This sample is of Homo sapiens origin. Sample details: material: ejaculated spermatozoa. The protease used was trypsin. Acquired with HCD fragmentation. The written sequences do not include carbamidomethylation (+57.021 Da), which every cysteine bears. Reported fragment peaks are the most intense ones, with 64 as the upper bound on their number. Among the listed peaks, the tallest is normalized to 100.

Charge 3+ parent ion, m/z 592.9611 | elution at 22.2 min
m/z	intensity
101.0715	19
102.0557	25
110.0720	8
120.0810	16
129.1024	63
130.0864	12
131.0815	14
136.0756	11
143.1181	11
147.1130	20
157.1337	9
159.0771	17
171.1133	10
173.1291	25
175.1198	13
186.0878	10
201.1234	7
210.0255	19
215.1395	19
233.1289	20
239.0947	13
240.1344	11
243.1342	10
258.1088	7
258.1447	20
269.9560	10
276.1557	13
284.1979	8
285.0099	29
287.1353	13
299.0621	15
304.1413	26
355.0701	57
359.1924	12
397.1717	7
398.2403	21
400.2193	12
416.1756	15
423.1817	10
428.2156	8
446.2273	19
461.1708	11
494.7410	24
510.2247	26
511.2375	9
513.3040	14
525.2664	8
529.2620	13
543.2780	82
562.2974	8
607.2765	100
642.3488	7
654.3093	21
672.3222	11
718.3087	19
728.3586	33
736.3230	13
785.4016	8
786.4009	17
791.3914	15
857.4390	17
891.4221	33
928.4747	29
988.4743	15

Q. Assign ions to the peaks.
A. 147.1130 is y1 +K; 276.1557 is y2 +E; 510.2247 is y4 +SM[Oxidation]; 607.2765 is y5 +P; 304.1413 is y5(2+); 736.3230 is y6 +E; 159.0771 is b2 +TG; 287.1353 is b3 +Q; 416.1756 is b4 +E; 529.2620 is b5 +L; 786.4009 is b7 +KE; 857.4390 is b8 +A; 928.4747 is b9 +A; 129.1024 is y1-18; 130.0864 is y1-17; 258.1447 is y2-18; 359.1924 is y3-64; 446.2273 is y4-64; 543.2780 is y5-64; 672.3222 is y6-64; 718.3087 is y6-18; 785.4016 is y7-64; 131.0815 is a2; 400.2193 is int(KEAA); 428.2156 is int(GQEL); 461.1708 is int(EPSM[Oxidation]); 101.0715 is imm Q; 102.0557 is imm E

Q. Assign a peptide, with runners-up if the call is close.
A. TGQELKEAALEPSM[Oxidation]EK [near certain]

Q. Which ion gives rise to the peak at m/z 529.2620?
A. m/z 529.2620, ion b5, the first 5 residues (TGQEL), charge 1+.

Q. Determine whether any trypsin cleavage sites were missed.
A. 1 found, after K6.